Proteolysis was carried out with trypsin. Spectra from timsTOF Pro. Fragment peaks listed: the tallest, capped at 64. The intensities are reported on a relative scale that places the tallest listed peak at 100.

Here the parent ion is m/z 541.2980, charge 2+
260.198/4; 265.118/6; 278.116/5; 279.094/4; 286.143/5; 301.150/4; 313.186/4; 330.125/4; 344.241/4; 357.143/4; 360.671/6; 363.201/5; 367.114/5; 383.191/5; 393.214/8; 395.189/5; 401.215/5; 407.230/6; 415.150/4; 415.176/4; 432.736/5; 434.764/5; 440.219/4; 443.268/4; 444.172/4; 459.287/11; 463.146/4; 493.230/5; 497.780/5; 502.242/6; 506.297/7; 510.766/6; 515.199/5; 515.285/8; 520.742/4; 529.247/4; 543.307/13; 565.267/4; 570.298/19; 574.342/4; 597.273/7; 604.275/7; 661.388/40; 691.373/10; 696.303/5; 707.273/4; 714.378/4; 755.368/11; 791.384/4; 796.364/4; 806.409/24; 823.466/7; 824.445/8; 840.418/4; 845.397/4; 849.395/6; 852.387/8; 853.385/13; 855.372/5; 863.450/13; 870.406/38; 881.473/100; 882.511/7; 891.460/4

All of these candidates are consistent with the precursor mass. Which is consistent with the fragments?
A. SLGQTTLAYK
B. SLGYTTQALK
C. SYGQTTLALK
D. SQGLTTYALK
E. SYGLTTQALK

Candidate B, SLGYTTQALK. b and y ions matched: 3 for A, 6 for B, 2 for C, 2 for D and 4 for E.

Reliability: 0.99
Peaks accounted for:
260.20  y2
301.15  TQA internal
313.19  QAL internal
459.29  y4
497.78  y9(2+)
543.31  y5-NH3
661.39  y6
824.45  y7
863.45  y8-H2O
881.47  y8